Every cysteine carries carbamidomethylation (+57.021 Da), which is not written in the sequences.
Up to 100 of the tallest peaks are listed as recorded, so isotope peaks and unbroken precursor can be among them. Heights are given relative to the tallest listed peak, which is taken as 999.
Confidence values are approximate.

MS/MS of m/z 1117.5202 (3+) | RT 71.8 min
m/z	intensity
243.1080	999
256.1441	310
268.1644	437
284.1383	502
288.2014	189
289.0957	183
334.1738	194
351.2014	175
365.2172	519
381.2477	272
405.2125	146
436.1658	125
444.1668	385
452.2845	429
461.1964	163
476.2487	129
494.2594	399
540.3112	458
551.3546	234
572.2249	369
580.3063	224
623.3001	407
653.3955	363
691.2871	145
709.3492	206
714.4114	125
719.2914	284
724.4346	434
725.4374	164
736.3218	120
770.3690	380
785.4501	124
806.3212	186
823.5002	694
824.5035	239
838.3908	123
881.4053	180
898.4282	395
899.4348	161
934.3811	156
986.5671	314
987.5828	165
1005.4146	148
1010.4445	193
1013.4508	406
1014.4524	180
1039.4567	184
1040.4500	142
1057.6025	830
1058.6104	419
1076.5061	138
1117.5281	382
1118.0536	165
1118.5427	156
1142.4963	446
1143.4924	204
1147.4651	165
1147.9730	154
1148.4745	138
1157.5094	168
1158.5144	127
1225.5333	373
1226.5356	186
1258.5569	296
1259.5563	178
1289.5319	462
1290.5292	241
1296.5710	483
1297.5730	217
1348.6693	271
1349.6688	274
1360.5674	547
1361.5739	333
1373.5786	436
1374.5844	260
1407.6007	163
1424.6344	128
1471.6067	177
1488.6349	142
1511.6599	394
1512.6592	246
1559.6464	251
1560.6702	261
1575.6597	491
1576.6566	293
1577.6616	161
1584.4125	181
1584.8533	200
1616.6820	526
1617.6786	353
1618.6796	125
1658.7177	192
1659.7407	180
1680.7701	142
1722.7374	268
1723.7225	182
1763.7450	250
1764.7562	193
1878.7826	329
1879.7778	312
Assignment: SGKPAVIAVYAPWCQFSQAM[Oxidation]EDQFEEFAK
Confidence: almost certain
Other possibilities: none
Theoretical neutral mass: 3349.5424 Da | Mass error: -1.1 ppm | Share of listed intensity explained: 58% | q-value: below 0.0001 | Protein: Thioredoxin domain-containing protein (PTTT1_LOCUS42980, A0A8J9TVJ6) | Location: 36-64 | Organism: Phaeodactylum tricornutum | Observed mass: 3349.539 Da | Order not shown by the fragments: S1-V6, P12-Q15, F27-K29
Explained peaks:
int PAV: 268.1644
int AVY: 334.1738
y3: 365.2172
int PAVI: 381.2477
int AVYA: 405.2125
int CQF: 436.1658
int PWC: 444.1668
int PAVIA: 452.2845
y4-H2O: 476.2487
y4: 494.2594
b6: 540.3112
int PAVIAV: 551.3546
int PWCQ: 572.2249
y5: 623.3001
b7: 653.3955
int PWCQF: 719.2914
b8: 724.4346
b8 13C: 725.4374
y6: 770.3690
int PWCQFS: 806.3212
b9: 823.5002
b9 13C: 824.5035
y7-NH3: 881.4053
y7: 898.4282
y7 13C: 899.4348
b10: 986.5671
y8: 1013.4508
y8 13C: 1014.4524
b11: 1057.6025
b11 13C: 1058.6104
y9: 1142.4963
y9 13C: 1143.4924
y10-CH4SO: 1225.5333
y10-CH4SO 13C: 1226.5356
y10: 1289.5319
y10 13C: 1290.5292
y11-CH4SO: 1296.5710
y11-CH4SO 13C: 1297.5730
y11: 1360.5674
y11 13C: 1361.5739
y12-CH4SO: 1424.6344
y12-NH3: 1471.6067
y12: 1488.6349
y13-CH4SO: 1511.6599
y13-CH4SO 13C: 1512.6592
y13: 1575.6597
y13 13C: 1576.6566
y13 13C2: 1577.6616
y14-CH4SO: 1658.7177
y14: 1722.7374

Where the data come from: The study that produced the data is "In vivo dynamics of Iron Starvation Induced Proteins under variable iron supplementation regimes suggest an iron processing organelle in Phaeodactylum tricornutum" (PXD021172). Species: Phaeodactylum tricornutum. Recorded for this sample: material: cells. Enzyme: trypsin. Measured on Q Exactive Plus.